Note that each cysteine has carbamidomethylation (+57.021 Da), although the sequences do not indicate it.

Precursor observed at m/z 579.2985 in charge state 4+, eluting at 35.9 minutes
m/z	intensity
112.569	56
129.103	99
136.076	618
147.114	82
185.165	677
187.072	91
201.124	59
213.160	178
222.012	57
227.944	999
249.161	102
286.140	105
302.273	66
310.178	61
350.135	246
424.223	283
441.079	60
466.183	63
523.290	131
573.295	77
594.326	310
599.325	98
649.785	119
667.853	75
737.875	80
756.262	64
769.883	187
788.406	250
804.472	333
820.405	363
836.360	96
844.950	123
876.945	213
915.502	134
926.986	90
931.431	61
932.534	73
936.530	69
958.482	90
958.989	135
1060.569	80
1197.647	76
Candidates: {"IVGEYLTGM(ox)HHQQPIAVGGYK": "99%"}
Modified residues: oxidation on M9
Molecular formula: C104H160N28O30S
Bonds covered: 15 of 20
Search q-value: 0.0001
Residues the ladder does not order: I1-V2, G3-E4, G8-M9, P14-I15
Fragment ions:
  129.10 y(1)-H2O
  136.08 Imm-Y
  147.11 y(1)
  185.17 a(2)
  187.07 internal GE
  213.16 b(2)
  286.14 internal VGE
  310.18 y(2)
  350.14 internal GEY
  424.22 y(4)
  523.29 y(5)
  594.33 y(6)
  599.33 y(11)^2
  667.85 y(12)^2
  769.88 y(14)^2
  788.41 y(15)-CH4SO^2
  804.47 y(8)
  820.41 y(15)^2
  844.95 y(16)-CH4SO^2
  876.95 y(16)^2
  915.50 y(9)-NH3
  932.53 y(9)
  958.48 y(17)^2
  958.99 y(17)^2 isotope
  1060.57 y(10)
  1197.65 y(11)

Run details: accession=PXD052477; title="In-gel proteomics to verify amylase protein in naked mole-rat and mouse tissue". Species listed for the study: Mus musculus and Heterocephalus glaber. The sample: extract: in-gel tryptic digest. Cleaved with trypsin. Acquisition: HCD on Orbitrap Exploris 480.